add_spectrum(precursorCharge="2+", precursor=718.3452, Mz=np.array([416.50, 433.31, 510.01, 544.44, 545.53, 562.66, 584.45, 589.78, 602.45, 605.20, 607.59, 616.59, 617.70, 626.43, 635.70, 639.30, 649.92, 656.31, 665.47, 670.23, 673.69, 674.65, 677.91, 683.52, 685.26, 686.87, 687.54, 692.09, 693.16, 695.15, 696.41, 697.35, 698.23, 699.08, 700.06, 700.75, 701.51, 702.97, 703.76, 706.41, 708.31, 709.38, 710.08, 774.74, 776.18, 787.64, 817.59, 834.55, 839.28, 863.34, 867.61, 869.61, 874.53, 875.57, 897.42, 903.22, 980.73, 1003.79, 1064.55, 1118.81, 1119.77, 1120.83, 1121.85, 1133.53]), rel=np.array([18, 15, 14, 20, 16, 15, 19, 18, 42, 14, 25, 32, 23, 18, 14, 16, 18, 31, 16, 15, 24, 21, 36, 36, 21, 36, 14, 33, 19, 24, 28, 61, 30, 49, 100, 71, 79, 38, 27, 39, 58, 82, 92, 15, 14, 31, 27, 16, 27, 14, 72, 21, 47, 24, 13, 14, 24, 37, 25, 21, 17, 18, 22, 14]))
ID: FGLDESNAGELQR
Match confidence: 99%
Modified residues: none | Error: +1.3 ppm | Intensity explained: 24% | Bonds covered: 9 of 12 | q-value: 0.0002 | Source protein: Small ribosomal subunit protein mS35 mitochondrial conserved domain-containing protein (SELMODRAFT_402283, D8QQ58) | Observed mass: 1434.676 Da | Residues whose order the peaks leave open: F1-G2, G9-E10, Q12-R13
Fragment matches:
m/z 416.50: y3
m/z 602.45: y5
m/z 673.69: y6
m/z 787.64: y7
m/z 874.53: y8
m/z 1003.79: y9
m/z 1118.81: y10
m/z 616.59: y11(2+)
m/z 433.31: b4
m/z 834.55: b8
m/z 1133.53: b11
m/z 584.45: y5-18
m/z 544.44: b5-18
m/z 709.38: parent-18(2+)
m/z 875.57: y8 M+1
m/z 1119.77: y10 M+1

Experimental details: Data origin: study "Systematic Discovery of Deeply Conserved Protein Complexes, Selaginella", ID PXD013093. Sample source (organism): Selaginella moellendorffii. Sample details: run type: fraction series; material: green tissue; extract: native protein extract, size exclusion chromatography; fraction: SEC fraction 03. Digested with trypsin. MS/MS acquired on Orbitrap Fusion Lumos. Fragment m/z values are accurate only to about 0.5.